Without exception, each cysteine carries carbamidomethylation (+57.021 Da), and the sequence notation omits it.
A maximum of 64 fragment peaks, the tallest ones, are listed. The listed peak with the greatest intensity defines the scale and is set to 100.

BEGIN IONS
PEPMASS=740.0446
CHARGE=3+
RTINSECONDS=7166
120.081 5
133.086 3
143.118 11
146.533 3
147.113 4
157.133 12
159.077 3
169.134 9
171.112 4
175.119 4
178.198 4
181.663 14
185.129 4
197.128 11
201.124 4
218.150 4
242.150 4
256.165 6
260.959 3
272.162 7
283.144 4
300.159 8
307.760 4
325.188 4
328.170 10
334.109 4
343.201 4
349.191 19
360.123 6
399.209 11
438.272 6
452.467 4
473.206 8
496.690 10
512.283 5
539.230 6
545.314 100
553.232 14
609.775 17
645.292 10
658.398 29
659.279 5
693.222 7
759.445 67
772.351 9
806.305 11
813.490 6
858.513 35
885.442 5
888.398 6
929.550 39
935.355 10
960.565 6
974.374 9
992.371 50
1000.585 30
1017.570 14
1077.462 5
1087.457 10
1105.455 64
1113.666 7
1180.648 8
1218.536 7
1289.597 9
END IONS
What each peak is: 545.314 y5, 759.445 y7, 1105.455 b10, 992.371 b9, 929.550 y9, 858.513 y8, 1000.585 y10, 658.398 y6, 349.191 y3, 157.133 internal IA-28, 399.209 internal PVMA, 143.118 internal GI-28, 197.128 internal PV, 806.305 b7, 328.170 internal PVM, 935.355 b8, 1087.457 b10-18, 169.134 internal PV-28, 473.206 internal PDM(+15.99)I, 693.222 b6, 272.162 internal AVT, 1113.666 y11, 1218.536 b11, 256.165 internal IAA, 360.123 internal PDM(+15.99), 1077.462 a10, 242.150 internal AAV, 147.113 y1, 343.201 internal AAVT, 201.124 y2-17, 171.112 internal GI, 218.150 y2, 185.129 internal IA, 334.109 b3
Possible identities:
  MSDPDM(+15.99)IEGIIAAVTIPVMAK - 80%
  M(+15.99)SDPDMIEGIIAAVTIPVMAK - 15%
Protein match: Pyridoxal 5'-phosphate synthase subunit PdxS (pdxS, P9WII9)
Location: 66-86
Observed mass: 2217.112 Da

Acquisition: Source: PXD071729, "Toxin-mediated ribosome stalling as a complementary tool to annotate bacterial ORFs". Sample species: Mycobacterium tuberculosis H37Rv. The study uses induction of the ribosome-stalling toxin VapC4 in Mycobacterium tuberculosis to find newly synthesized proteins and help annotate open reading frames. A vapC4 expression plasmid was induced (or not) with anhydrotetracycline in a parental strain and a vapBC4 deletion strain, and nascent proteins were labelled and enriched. The peptides result from digestion with trypsin. Acquisition instrument: Orbitrap Eclipse.